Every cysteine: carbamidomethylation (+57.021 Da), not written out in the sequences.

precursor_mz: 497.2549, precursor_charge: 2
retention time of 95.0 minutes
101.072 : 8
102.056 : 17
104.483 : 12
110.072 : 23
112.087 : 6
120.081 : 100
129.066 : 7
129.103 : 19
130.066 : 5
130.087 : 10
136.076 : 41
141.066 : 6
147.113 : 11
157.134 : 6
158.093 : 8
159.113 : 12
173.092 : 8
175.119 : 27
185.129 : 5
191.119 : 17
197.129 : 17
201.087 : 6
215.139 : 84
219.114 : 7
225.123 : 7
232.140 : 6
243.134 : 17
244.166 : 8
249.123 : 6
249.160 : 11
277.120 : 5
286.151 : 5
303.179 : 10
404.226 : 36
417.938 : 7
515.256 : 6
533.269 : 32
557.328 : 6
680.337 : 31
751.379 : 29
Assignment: ELAFETAGR
Confidence: 99%
Modified residues: none
Formula: C43H68N12O15
Calculated mass: 992.4927 Da
Error: +2.6 ppm
Intensity explained: 72%
Source protein: 2-dehydro-3-deoxyphosphooctonate aldolase (kdsA, Q7WD73)
Location: 28-36
Organism: Bordetella bronchiseptica
Measured neutral mass: 992.495 Da
Assignments: 120.081: imm(F) | 215.139: a(2) | 404.226: y(4) | 533.269: y(5) | 680.337: y(6) | 751.379: y(7) | 175.119: y(1) | 243.134: b(2) | 191.119: int. AF-CO | 102.056: a(1) | 303.179: y(3) | 158.093: y(1)-NH3 | 173.092: int. TA | 101.072: int. AG-CO | 219.114: int. AF | 225.123: b(2)-H2O | 129.066: int. AG | 515.256: y(5)-H2O | 249.123: int. FE-CO | 157.134: int. LA-CO | 232.140: y(2) | 112.087: imm(R-NH3) | 286.151: y(3)-NH3 | 277.120: int. FE | 185.129: int. LA

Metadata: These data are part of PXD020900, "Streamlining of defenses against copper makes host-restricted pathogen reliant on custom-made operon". The sample material stems from Bordetella bronchiseptica. Experimental condition: material: cells; medium: Stainer-Scholte medium. Protein digestion was performed with trypsin. Instrument: Q Exactive.